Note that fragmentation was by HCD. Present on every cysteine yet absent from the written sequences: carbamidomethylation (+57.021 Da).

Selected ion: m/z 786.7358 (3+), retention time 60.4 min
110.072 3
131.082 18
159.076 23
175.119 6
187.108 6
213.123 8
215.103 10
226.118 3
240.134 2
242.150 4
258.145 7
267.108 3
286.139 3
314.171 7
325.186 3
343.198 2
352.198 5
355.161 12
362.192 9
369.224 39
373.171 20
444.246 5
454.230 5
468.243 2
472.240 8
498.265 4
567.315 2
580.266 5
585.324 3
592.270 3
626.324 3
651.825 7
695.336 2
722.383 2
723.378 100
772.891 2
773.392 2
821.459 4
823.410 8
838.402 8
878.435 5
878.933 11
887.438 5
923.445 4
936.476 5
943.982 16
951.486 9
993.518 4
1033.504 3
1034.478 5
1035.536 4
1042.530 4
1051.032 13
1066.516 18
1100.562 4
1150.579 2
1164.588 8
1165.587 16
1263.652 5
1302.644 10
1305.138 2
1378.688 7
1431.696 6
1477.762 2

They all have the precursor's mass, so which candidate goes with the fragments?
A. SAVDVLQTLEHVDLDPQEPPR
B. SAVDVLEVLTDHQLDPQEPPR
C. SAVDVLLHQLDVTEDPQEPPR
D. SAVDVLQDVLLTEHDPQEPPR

(A)

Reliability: 99%
Matched peaks: y1 175.119; y3 369.224; y4 498.265; y5 626.324; y6 723.378; y6++ 362.192; y7 838.402; y8 951.486; y9 1066.516; y10 1165.587; y11 1302.644; y11++ 651.825; y12 1431.696; y13++ 772.891; y14++ 823.410; y15++ 887.438; y16++ 943.982; y17++ 993.518; y18++ 1051.032; y19++ 1100.562; b2 159.076; b3 258.145; b4 373.171; b5 472.240; b6 585.324; y3-NH3 352.198; y15-H2O++ 878.435; y15-NH3++ 878.933; b3-H2O 240.134; b4-H2O 355.161; b5-H2O 454.230; b6-H2O 567.315; a2 131.082; a5 444.246; internal-VD-CO 187.108; internal-VD 215.103; internal-PQ 226.118; internal-LQ 242.150; internal-EH 267.108; internal-AVD 286.139; internal-VDV 314.171; internal-LQT-H2O 325.186; internal-LQT 343.198; immonium H 110.072; y13++ 13C 773.392